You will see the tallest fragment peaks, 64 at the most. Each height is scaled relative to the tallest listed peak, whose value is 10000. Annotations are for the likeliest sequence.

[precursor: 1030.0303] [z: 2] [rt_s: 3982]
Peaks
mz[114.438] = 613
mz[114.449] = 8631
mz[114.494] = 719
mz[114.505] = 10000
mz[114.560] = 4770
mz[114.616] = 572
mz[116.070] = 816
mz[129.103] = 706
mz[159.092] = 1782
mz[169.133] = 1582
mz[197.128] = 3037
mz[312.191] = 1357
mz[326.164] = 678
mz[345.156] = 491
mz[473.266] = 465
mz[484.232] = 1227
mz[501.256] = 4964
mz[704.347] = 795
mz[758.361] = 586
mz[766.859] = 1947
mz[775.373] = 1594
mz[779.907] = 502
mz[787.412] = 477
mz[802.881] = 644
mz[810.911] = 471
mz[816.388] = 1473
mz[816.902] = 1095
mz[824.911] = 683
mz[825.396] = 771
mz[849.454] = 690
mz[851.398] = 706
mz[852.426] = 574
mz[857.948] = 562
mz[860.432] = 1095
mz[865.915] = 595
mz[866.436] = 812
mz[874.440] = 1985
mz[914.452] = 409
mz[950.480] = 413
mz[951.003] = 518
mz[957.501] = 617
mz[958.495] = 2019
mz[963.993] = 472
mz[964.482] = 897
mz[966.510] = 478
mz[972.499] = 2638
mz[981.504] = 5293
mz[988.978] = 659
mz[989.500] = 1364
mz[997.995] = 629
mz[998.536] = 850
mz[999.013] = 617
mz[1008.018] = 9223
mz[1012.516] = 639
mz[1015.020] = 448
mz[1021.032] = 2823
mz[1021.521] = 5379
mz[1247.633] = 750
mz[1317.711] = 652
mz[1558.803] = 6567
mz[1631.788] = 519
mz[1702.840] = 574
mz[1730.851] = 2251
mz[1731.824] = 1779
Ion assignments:
y(1)	116.070
y(3)	312.191
y(12)	1317.711
y(15)	1558.803
y(15)++	779.907
y(16)++	857.948
y(17)++	951.003
b(3)	345.156
b(4)	501.256
b(14)++	775.373
b(15)++	824.911
b(16)++	874.440
b(18)++	972.499
y(2)-H2O	197.128
y(16)-NH3++	849.454
b(4)-NH3	484.232
b(14)-NH3++	766.859
b(15)-NH3	1631.788
b(15)-NH3++	816.388
b(16)-NH3	1730.851
b(16)-NH3++	865.915
b(17)-NH3++	914.452
b(18)-NH3++	963.993
a(4)	473.266
p-H2O++	1021.032
p-NH3++	1021.521
immonium W	159.092
Best hit: TGWRPGSGFTNTMRVVPVP
Match probability: 0.90
Alternatives: n/a
Modified residues: none
Chemical formula: C92H143N27O25S
Monoisotopic mass: 2058.0469 Da
Precursor error: -0.4 ppm
Bonds covered: 8 of 18
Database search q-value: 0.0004
Protein match: Pyruvate kinase PKM (PKM, P14618)
Position in protein: 513-531
Organism: Homo sapiens
Precursor neutral mass: 2058.046 Da
Stretches of unproven order: T1-G2, P5-S7, G8-R14, P17-V18

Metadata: Species listed for the study: Escherichia coli and Homo sapiens. The study asks whether proteasome-derived peptides act as antimicrobial defense peptides and how proteasome composition changes during bacterial infection. A549 lung epithelial cells were infected with Salmonella enterica for 1 or 4 hours in triplicate and analysed by whole-cell shotgun proteomics, peptidomics of proteasome-derived peptides (MAPP) and proteasome pull-down proteomics. The peptides went into the measurement without being digested by a protease. The instrument in this experiment was Orbitrap Exploris 480; ions were fragmented by HCD.